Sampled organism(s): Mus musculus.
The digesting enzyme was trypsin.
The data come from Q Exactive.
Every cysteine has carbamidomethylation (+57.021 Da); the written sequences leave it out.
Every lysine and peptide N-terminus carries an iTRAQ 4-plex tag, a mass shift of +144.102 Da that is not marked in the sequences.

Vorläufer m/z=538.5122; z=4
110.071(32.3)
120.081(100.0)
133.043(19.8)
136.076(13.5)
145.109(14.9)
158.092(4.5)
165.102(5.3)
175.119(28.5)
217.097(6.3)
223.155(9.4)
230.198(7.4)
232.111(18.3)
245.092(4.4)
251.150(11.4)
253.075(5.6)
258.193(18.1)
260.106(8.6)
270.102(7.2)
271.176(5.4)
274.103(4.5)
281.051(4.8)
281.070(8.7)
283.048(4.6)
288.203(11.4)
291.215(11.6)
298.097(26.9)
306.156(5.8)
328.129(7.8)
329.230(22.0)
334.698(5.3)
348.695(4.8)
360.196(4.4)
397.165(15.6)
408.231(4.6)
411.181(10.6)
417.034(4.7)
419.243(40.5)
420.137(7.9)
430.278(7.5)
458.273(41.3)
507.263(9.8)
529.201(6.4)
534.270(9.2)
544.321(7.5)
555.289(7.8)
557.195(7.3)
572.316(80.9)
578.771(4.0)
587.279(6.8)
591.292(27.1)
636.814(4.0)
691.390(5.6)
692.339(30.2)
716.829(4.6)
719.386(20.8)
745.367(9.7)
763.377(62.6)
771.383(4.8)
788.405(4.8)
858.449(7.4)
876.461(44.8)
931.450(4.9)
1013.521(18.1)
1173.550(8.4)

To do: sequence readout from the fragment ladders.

The precursor has m/z 538.5122 and charge 4+, which gives a neutral mass of 2150.020 Da.

y-ion series, C-terminus onward, starting at 19.018 (water plus a proton):
y1 175.119: +156.101 = R
y2 288.203: +113.084 = L/I
y3 419.243: +131.040 = M
y4 534.270: +115.027 = D
y5 591.292: +57.022 = G
y6 692.339: +101.047 = T
y7 763.377: +71.038 = A
y8 876.461: +113.084 = L/I
y9 1013.521: +137.060 = H
y10 1173.550: +160.029 = C(+57.02)
The whole peptide (MH+) lies 977.48 above the last y ion, matching an unread stretch

b series, N-terminal end first, starting from the mass of a proton (1.007):
b1 258.193: +257.186 = L/I with the terminal +144.10
b2 329.230: +71.037 = A
b3 458.273: +129.043 = E
b4 572.316: +114.043 = N
b5 719.386: +147.070 = F

Joining the ladders at b 719.386 and y 1173.550: 259.10 = a gap that fits C(+57.02) + V, or M + Q (order open)

The steps fix LAENF(259.10 Da)CHLATGDMLR, where a mass stands for residues that they leave open. I and L are not distinguished.

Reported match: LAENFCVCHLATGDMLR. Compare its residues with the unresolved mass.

C[Carbamidomethyl]V weighs 259.099, for the gap of 259.10.
Whole peptide: calculated 2150.019 Da, measured 2150.020.

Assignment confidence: near certain
Peak identities: 110.071 imm. H; 120.081 imm. F; 133.043 imm. C(cam); 145.109 tag ion; 158.092 y1-NH3+; 175.119 y1+; 223.155 internal HL-CO; 230.198 a1+; 232.111 internal CV-CO; 251.150 internal HL; 258.193 b1+; 260.106 internal CV; 270.102 internal CH-CO; 271.176 y2-NH3+; 274.103 internal TGD; 288.203 y2+; 298.097 internal CH; 329.230 b2+; 397.165 internal VCH; 411.181 internal CHL; 419.243 y3+; 420.137 internal CVC; 430.278 a3+; 458.273 b3+; 507.263 y9++; 534.270 y4+; 544.321 a4+; 555.289 b4-NH3+; 557.195 internal CVCH; 572.316 b4+; 578.771 y10-NH3++; 587.279 y10++; 591.292 y5+; 636.814 y11++; 691.390 a5+; 692.339 y6+; 716.829 y12++; 719.386 b5+; 745.367 y7-H2O+; 763.377 y7+; 858.449 y8-H2O+; 876.461 y8+; 1013.521 y9+; 1173.550 y10+